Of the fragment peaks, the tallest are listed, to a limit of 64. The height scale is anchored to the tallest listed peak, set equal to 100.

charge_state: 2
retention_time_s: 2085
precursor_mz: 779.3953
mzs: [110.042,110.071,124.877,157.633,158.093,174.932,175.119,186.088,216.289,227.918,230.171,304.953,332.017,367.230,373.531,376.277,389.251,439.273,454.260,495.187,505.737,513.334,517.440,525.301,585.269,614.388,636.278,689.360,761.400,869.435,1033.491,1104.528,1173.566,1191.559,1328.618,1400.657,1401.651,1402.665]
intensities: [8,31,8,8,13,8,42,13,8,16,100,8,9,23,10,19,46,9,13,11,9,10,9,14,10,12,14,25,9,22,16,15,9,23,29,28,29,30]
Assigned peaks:
ion	m/z
y1 +R	175.119
y3 +TI	389.251
y6 +GQD	689.360
y9 +SQE	1033.491
y10 +A	1104.528
y11 +S	1191.559
b1 +[TMT6plex]-H	367.230
b2 +S	454.260
b3 +A	525.301
b6 +SQE	869.435
b9^2+ +GQD	585.269
y1-NH3	158.093
y11-H2O	1173.566
int(GQ)	186.088
H immonium	110.071
tag ion	230.171
Sequence: [TMT6plex]-HSASQEGQDTIR (99%)
Mods: a TMT 6/10/11-plex tag on the N-terminus
Elemental formula: C60[13C]4H105N20[15N]O24
Theoretical neutral mass: 1556.7746 Da
Precursor mass error: +0.9 ppm
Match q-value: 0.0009
Observed mass: 1556.776 Da
Stretches of unproven order: S4-E6, G7-D9, T10-I11

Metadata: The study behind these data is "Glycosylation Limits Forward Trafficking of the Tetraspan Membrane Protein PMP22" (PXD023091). The sample under study is from Homo sapiens. The study asks how N-glycosylation and ER quality control factors limit plasma membrane trafficking of PMP22 and its Charcot-Marie-Tooth disease variants. Myc-tagged wild type, glycosylation-deficient N41Q and unstable L16P PMP22 were expressed in HEK293 cells and co-immunoprecipitated with anti-myc beads; interacting proteins were quantified by TMT 6-plex against mock (untagged) controls. The proteins underwent trypsin digestion. MS2 fragmentation method: HCD.